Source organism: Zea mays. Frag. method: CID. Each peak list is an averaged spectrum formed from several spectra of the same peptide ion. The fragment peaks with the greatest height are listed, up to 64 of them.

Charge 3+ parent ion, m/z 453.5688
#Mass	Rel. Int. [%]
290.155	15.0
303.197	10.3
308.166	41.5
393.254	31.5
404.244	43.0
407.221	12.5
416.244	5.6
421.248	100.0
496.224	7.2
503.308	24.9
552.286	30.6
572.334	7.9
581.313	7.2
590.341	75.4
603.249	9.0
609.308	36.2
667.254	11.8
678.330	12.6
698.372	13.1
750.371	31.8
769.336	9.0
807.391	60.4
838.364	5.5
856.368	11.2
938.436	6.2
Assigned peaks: 303.197 [y3 +GVK], 404.244 [y4 +T], 503.308 [y5 +V], 590.341 [y6 +S], 750.371 [y7 +C[Carbamidomethyl]], 807.391 [y8 +G], 938.436 [y9 +M], 308.166 [b3 +HGL], 421.248 [b4 +I], 552.286 [b5 +M], 609.308 [b6 +G], 769.336 [b7 +C[Carbamidomethyl]], 856.368 [b8 +S], 572.334 [y6-H2O], 290.155 [b3-H2O], 838.364 [b8-H2O], 393.254 [a4], 581.313 [a6]
Match: HGLIMGC[Carbamidomethyl]SVTGVK
How sure: 0.99
PTMs: carbamidomethylation on C7
Matched intensity: 88%
Cleavages seen: 8 of 12